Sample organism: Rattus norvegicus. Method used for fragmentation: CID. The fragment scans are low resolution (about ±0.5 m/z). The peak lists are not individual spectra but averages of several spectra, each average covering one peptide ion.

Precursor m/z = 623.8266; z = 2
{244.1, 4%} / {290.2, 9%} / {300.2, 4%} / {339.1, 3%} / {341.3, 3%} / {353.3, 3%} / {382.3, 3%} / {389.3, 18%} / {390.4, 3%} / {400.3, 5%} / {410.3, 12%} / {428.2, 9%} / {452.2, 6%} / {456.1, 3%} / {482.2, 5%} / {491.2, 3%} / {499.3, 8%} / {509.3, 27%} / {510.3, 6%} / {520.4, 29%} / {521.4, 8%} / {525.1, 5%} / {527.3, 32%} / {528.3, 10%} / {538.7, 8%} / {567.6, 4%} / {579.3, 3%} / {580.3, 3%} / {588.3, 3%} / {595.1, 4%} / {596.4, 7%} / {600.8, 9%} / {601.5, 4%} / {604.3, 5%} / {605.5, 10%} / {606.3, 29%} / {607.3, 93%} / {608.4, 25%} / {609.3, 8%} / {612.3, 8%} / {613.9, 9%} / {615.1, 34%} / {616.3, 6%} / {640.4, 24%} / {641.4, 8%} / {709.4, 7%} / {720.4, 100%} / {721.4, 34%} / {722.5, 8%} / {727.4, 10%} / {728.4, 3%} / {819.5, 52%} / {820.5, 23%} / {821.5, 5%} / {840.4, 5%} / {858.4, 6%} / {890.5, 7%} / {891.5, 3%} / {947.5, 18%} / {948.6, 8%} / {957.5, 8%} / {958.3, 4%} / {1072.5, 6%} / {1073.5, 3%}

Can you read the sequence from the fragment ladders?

Precursor: m/z 623.8266; charge: 2+; neutral mass: 1245.639 Da.

y ions, from the C-terminus, starting at water plus a proton (19.018):
y2 290.2: +271.2 = a gap, perhaps D + R
y3 389.3: +99.1 = V
y4 520.4: +131.1 = M
y5 607.3: +86.9 = S
y6 720.4: +113.1 = L/I
y7 819.5: +99.1 = V
y8 890.5: +71.0 = A
y9 947.5: +57.0 = G
Spacing between the final y ion and MH+: 299.1 = a gap, perhaps L/I + W

From a start of one proton (1.007), the b ions read from the N-terminal end:
b? 300.2: +299.2 = a gap, perhaps L/I + W
b? 428.2: +128.0 = a gap, perhaps K/Q, or A + G
b? 527.3: +99.1 = V
b? 640.4: +113.1 = L/I
b? 727.4: +87.0 = S
b? 858.4: +131.0 = M
b? 957.5: +99.1 = V
b? 1072.5: +115.0 = D
Beyond the last b ion, up to the whole peptide (MH+, less water): 156.1 = R

From these steps alone: (299.2 Da)GAVLSMVDR. Mass does not tell L from I, so L stands for either.

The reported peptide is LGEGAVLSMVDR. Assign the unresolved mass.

299.2: LGE, 299.148 by calculation
The peptide's calculated mass is 1245.639 Da.

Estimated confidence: 99%
Labelled peaks: 290.2 = y2 | 300.2 = b3 | 339.1 = b4-H2O | 389.3 = y3 | 390.4 = y3 13C | 400.3 = a5 | 410.3 = b5-H2O or y7^2 | 428.2 = b5 | 499.3 = a6 | 509.3 = b6-H2O | 510.3 = b6-H2O 13C | 520.4 = y4 | 521.4 = y4 13C | 527.3 = b6 | 528.3 = b6 13C | 607.3 = y5 | 608.4 = y5 13C | 615.1 = p-H2O^2 | 640.4 = b7 | 641.4 = b7 13C | 709.4 = b8-H2O | 720.4 = y6 | 721.4 = y6 13C | 727.4 = b8 | 728.4 = b8 13C | 819.5 = y7 | 820.5 = y7 13C | 840.4 = b9-H2O | 858.4 = b9 | 890.5 = y8 | 891.5 = y8 13C | 947.5 = y9 | 948.6 = y9 13C | 957.5 = b10 | 1072.5 = b11 | 1073.5 = b11 13C